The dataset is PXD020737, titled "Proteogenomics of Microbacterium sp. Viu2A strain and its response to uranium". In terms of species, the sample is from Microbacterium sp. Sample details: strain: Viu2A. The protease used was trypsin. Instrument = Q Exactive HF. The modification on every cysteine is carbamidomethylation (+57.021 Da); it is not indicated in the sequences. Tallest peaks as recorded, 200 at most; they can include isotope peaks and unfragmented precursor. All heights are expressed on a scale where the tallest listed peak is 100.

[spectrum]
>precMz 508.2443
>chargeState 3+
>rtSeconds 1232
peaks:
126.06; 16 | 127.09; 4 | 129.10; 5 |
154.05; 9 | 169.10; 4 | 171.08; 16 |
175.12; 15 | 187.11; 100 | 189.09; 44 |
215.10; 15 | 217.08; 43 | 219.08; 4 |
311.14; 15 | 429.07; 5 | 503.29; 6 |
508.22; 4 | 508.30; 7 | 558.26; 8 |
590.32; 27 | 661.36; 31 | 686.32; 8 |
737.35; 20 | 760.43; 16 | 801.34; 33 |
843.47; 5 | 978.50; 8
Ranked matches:
  SEEAQAM(+15.99)VASEAKR | 99%
Calculated mass: 1521.7093 Da | Error: +1.1 ppm | Intensity explained: 43% | Backbone bonds with an ion: 7 of 13 | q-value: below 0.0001 | From protein: 30S ribosomal protein S6 (rpsF, A0ACD4B662) | Residues: 94-107 | Precursor neutral mass: 1521.711 Da | Order not fixed by the main ion series: S1-E2, E3-Q5, A6-M7, E11-K13
Fragment assignments: y1 = 175.12, y4 = 503.29, y5 = 590.32, y6 = 661.36, y7 = 760.43, y9 = 978.50, b2 = 217.08, y8-CH4SO = 843.47, a2 = 189.09, internal AM(+15.99) = 219.08